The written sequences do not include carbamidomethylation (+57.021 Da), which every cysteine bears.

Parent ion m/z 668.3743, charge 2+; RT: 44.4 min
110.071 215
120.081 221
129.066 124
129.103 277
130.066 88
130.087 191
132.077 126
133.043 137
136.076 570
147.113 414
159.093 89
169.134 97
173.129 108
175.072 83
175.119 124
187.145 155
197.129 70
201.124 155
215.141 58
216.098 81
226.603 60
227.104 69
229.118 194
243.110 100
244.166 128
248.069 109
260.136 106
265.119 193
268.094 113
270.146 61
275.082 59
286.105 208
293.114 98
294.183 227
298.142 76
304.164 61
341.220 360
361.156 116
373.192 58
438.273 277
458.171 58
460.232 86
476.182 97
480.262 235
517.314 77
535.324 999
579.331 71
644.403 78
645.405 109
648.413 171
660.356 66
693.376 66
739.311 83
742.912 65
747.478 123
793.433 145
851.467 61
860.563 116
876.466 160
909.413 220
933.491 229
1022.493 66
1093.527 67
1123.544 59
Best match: LDSCLVIPPPPK
Posterior probability: 99%
Mods: only the fixed ones
Elemental formula: C61H102N14O17S
Calculated monoisotopic mass: 1334.7268 Da
Mass error: +5.4 ppm
Explained intensity: 41%
Residues whose order the peaks leave open: L1-D2, S3-C4
Explained peaks: 129.103 is y1-H2O, 130.087 is y1-NH3, 133.043 is C(cam) immonium, 147.113 is y1, 201.124 is a2, 229.118 is b2, 244.166 is y2, 298.142 is b3-H2O, 341.220 is y3, 361.156 is internal SCL, 373.192 is internal CLV, 438.273 is y4, 458.171 is b4-H2O, 476.182 is b4, 535.324 is y5, 648.413 is y6, 747.478 is y7, 860.563 is y8

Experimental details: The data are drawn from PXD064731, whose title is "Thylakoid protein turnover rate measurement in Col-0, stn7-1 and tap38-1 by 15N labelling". Species: Arabidopsis thaliana. The study asks how state transitions affect thylakoid protein turnover in Arabidopsis. In vivo 15N labelling was used to measure turnover rates in wild type Col-0 and in stn7-1 and tap38-1 knockout mutants, which are locked in State I and State II respectively. Only two wild-type runs, at labelling time points T0 and T1, are present here. Digestion protease: trypsin. The instrument was Orbitrap Exploris 240, and the fragmentation method was HCD.